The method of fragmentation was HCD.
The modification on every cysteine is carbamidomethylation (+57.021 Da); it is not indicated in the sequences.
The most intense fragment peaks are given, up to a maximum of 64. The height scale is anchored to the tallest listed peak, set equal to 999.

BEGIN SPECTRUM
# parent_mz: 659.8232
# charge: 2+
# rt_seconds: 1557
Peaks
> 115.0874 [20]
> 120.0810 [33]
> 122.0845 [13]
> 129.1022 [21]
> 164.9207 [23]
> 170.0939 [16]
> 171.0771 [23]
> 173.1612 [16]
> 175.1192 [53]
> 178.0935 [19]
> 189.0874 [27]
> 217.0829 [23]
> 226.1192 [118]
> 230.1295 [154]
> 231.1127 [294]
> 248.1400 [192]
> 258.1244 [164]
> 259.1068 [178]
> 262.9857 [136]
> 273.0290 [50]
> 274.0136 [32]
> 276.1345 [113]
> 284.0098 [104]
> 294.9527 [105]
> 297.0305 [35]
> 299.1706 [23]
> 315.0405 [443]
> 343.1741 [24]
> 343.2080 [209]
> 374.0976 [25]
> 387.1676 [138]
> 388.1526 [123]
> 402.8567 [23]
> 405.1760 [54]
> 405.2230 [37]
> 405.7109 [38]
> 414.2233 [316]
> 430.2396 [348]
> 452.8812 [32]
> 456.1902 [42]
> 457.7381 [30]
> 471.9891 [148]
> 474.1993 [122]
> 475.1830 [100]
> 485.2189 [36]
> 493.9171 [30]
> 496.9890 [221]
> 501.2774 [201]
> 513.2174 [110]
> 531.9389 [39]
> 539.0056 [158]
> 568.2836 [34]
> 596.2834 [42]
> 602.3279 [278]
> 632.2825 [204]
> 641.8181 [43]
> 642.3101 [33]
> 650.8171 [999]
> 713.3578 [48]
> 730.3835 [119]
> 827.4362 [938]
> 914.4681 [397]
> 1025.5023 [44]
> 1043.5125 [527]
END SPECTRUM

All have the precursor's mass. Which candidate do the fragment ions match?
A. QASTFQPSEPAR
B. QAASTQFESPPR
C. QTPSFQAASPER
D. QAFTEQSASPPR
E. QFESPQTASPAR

E (QFESPQTASPAR). The b and y ions that match come to 2 for A, 1 for B, 1 for C, 1 for D and 13 for E.

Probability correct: 99%
Labelled peaks: 120.0810 [imm(F)] | 175.1192 [y1] | 189.0874 [internal ES-CO] | 217.0829 [internal ES] | 226.1192 [internal PQ] | 248.1400 [a2] | 258.1244 [b2-H2O] | 259.1068 [b2-NH3] | 276.1345 [b2] | 343.2080 [y3] | 387.1676 [b3-H2O] | 388.1526 [b3-NH3] | 405.1760 [b3] | 405.7109 [y8-NH3^2+] | 414.2233 [y8^2+] | 430.2396 [y4] | 457.7381 [y9^2+] | 474.1993 [b4-H2O] | 475.1830 [b4-NH3] | 501.2774 [y5] | 602.3279 [y6] | 650.8171 [precursor-H2O^2+] | 713.3578 [y7-NH3] | 730.3835 [y7] | 827.4362 [y8] | 914.4681 [y9] | 1025.5023 [y10-H2O] | 1043.5125 [y10]